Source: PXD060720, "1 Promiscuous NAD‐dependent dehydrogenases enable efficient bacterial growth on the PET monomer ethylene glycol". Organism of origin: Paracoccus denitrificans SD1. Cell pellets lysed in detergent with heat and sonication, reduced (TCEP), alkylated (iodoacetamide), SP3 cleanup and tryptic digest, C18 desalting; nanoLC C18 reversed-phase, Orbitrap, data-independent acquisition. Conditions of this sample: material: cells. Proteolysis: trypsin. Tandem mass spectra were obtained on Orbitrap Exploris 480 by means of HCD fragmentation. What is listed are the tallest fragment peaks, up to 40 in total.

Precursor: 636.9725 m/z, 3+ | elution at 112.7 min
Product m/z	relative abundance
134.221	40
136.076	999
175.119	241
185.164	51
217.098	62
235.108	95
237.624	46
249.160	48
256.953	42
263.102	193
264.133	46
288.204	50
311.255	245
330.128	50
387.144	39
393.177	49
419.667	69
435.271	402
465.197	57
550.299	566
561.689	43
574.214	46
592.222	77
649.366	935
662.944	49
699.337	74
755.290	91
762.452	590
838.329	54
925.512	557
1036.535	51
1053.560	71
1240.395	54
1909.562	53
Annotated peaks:
mz,ion
175.119,y1 +R
288.204,y2 +I
435.271,y3 +F
550.299,y4 +D
649.366,y5 +V
762.452,y6 +L
925.512,y7 +Y
1053.560,y8 +Q
263.102,b2 +FD
592.222,b5 +VDD
755.290,b6 +Y
1036.535,y8-NH3
574.214,b5-H2O
838.329,b7-H2O
235.108,a2
330.128,DVD internal
393.177,YTQ internal
136.076,imm(Y)
Call: FDVDDYTQYLVDFIR (almost certain, 99%)
Modified residues: none
Elemental formula: C89H125N19O28
Calculated monoisotopic mass: 1907.8941 Da
Precursor error: +0.8 ppm
Intensity explained: 83%
Bonds covered: 11 of 14
Source protein: Polyhydroxyalkanoate depolymerase, intracellular (Pden_0957, A1B0M4)
Protein positions: 158-172
Species: Paracoccus denitrificans